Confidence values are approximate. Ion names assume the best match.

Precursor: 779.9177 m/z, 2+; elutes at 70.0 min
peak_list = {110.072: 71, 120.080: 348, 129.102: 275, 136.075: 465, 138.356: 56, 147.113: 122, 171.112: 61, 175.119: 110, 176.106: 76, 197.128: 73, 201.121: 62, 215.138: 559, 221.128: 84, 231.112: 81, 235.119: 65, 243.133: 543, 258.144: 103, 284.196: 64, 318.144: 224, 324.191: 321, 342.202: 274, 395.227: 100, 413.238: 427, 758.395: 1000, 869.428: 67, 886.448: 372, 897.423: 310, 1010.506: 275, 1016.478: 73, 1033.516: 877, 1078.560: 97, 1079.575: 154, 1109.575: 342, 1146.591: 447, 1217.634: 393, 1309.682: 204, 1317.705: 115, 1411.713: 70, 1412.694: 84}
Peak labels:
110.072 imm(H)
120.080 imm(F)
171.112 int VA
175.119 y1+
215.138 a2+
235.119 int PH
243.133 b2+
284.196 int IVA
324.191 b3-H2O+
342.202 b3+
395.227 b4-H2O+
413.238 b4+
758.395 y6+
869.428 y7-NH3+
886.448 y7+
1033.516 y8+
1146.591 y9+
1217.634 y10+
Top candidate: EIVAIFQPHTFTR (90%)
Calculated monoisotopic mass: 1557.8304 Da | Cleavages seen: 7 of 12 | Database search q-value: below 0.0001 | Neutral mass: 1557.821 Da

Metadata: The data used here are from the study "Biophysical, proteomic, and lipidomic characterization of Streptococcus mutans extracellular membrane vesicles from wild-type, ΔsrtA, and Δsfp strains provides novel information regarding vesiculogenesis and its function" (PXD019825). Sample organism: Streptococcus mutans serotype C. Recorded for this sample: material: cytoplasmic membrane; medium: Terleckyj defined medium; genotype: srtA deletion. Protease: trypsin. Instrument used: Q Exactive HF.